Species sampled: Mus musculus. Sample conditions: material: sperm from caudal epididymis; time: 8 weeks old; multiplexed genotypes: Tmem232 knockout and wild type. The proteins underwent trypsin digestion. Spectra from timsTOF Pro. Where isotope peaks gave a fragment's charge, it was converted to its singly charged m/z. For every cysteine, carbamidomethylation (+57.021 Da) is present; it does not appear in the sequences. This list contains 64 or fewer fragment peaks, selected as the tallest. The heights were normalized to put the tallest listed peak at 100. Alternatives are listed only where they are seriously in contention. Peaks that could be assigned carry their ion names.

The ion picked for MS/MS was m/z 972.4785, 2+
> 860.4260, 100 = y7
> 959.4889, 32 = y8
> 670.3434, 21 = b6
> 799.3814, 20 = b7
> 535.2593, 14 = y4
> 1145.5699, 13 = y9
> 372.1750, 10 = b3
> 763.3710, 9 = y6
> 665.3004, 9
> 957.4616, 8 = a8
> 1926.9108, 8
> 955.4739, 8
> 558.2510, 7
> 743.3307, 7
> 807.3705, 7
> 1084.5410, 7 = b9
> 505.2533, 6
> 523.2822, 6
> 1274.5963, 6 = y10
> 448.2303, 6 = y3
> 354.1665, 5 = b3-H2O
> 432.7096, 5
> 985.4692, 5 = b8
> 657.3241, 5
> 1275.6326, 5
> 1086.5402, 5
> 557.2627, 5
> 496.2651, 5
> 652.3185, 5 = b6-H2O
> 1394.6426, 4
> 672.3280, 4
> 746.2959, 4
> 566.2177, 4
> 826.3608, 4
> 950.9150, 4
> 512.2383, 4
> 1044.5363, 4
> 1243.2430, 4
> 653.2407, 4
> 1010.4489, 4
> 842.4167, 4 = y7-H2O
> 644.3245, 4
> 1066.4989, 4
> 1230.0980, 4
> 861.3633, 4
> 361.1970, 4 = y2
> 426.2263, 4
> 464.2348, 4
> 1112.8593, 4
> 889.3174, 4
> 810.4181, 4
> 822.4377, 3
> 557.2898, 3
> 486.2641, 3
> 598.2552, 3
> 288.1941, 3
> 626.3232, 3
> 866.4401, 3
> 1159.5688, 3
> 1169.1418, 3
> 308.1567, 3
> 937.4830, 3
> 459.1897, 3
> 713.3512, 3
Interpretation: LEELGQEWVPVESSWR 99%
Modified residues: none; Precursor mass error: -0.0 ppm; Share of listed intensity explained: 56%; Bonds covered: 9 of 15; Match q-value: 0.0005; Protein's organism: Mus musculus